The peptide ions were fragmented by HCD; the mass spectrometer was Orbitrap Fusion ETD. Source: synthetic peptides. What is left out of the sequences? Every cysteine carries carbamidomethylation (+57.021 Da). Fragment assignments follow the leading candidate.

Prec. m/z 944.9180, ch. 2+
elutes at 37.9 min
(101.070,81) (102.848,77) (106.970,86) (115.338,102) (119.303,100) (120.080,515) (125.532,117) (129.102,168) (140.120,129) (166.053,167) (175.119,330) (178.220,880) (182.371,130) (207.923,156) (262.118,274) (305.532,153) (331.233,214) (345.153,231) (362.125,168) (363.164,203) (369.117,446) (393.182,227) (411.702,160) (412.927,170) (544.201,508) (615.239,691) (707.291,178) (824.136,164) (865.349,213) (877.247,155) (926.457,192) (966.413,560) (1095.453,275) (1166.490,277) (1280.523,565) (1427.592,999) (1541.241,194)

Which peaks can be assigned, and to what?
175.119: y1 | 707.291: y5 | 865.349: y7 | 966.413: y8 | 1095.453: y9 | 1166.490: y10 | 1280.523: y11 | 1427.592: y12 | 262.118: b2 | 363.164: b3 | 345.153: b3-18 | 120.080: imm F

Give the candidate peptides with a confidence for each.
FNTVFNAETGTWECGR
Confidence: high

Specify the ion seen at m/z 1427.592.
The signal at m/z 1427.592 is annotated y12: the last 12 residues (FNAETGTWECGR), charge 1+.

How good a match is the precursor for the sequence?
Calculated m/z 944.9178 implies an error of +0.2 ppm.

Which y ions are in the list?
y1, y5, y7, y8, y9, y10, y11 and y12.